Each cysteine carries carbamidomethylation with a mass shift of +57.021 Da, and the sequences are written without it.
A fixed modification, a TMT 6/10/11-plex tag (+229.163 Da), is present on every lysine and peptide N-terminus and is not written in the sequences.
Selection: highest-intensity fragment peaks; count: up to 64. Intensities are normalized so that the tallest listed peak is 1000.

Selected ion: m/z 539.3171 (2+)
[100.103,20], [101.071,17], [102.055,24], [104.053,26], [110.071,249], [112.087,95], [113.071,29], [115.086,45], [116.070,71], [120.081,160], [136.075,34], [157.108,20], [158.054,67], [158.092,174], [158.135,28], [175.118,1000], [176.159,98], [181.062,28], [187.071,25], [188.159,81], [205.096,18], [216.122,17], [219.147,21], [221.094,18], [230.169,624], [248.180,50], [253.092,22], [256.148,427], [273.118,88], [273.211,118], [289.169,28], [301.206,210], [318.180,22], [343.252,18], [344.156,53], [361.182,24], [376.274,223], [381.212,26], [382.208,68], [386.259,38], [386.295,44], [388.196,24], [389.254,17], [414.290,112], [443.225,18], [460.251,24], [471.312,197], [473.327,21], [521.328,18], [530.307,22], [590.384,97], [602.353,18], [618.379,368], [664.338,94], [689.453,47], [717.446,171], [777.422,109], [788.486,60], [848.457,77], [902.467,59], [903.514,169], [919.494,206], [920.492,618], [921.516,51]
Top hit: ALGFVADR
Confidence: 99%
Monoisotopic mass: 1076.6181 Da | Error: +1.4 ppm | Share of listed intensity explained: 59% | Bond coverage: 7 of 7 | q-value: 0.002 | Precursor neutral mass: 1076.620 Da | Residues the ladder does not order: none
What each peak is: imm R-NH3 112.09, imm F 120.08, y1-H2O+ 157.11, y1-NH3+ 158.09, y1+ 175.12, internal AD 187.07, internal GF 205.10, cleaved tag 230.17, y2-NH3+ 273.12, a1+ 273.21, b1+ 301.21, internal LGF 318.18, y3-NH3+ 344.16, y3+ 361.18, a2+ 386.30, b2+ 414.29, y4-NH3+ 443.23, y4+ 460.25, b3+ 471.31, precursor-H2O++ 530.31, a4+ 590.38, b4+ 618.38, y6+ 664.34, a5+ 689.45, b5+ 717.45, y7+ 777.42, b6+ 788.49, b7+ 903.51

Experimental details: The analysed material came from Nematostella vectensis. Sample conditions: material: decellularized mesoglea (extracellular matrix). The protease here was trypsin. Acquisition was done on Q Exactive.